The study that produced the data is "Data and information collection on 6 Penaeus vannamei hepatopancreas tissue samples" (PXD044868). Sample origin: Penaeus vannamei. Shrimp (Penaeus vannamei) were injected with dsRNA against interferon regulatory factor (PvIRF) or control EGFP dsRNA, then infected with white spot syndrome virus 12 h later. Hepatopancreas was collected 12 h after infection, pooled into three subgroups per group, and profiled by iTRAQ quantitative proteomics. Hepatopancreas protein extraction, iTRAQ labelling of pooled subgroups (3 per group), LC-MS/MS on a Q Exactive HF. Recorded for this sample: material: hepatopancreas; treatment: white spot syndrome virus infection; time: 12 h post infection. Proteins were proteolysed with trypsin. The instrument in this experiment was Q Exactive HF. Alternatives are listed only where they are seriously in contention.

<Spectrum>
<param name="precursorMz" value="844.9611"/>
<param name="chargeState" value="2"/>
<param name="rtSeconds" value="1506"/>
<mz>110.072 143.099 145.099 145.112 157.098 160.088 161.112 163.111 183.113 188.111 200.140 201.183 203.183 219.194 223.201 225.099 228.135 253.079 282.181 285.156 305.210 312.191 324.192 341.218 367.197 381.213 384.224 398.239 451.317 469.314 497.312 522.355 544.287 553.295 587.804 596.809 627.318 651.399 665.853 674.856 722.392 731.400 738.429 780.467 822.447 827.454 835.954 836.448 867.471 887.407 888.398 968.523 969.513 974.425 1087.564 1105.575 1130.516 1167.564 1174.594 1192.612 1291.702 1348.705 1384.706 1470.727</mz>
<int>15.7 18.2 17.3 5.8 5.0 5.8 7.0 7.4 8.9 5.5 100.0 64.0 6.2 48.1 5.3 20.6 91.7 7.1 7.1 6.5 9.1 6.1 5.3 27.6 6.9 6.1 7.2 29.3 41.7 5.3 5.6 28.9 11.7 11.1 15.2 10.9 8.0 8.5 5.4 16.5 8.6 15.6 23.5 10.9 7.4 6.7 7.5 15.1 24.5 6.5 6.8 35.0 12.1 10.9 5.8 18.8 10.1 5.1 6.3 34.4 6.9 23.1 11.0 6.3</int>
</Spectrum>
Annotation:
ion	m/z
H immonium	110.072
int. GV	157.098
a2	200.140
int. SH	225.099
b2	228.135
whole tag	305.210
b3-NH3	324.192
b3	341.218
b4-NH3	381.213
b4	398.239
y1	451.317
a5	469.314
b5	497.312
y2	522.355
y7-H2O++	544.287
y7++	553.295
y8-H2O++	587.804
y8++	596.809
y3	651.399
y10-H2O++	665.853
y10++	674.856
y11-H2O++	722.392
y11++	731.400
y4	738.429
b8	822.447
precursor-H2O++	835.954
precursor-NH3++	836.448
y5	867.471
y6	968.523
y7-H2O	1087.564
y7	1105.575
b11	1167.564
y8-H2O	1174.594
y8	1192.612
y10	1348.705
Shortlist:
1. NLIGVSHTESEAK[iTRAQ8plex] | 0.99
Monoisotopic mass: 1687.9048 Da
Mass error: +1.7 ppm
Explained intensity: 68%
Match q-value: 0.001
Protein: Cytochrome c1, heme protein, mitochondrial (C7M84_004636, A0A3R7QSN8)
Organism: Penaeus vannamei
Observed mass: 1687.908 Da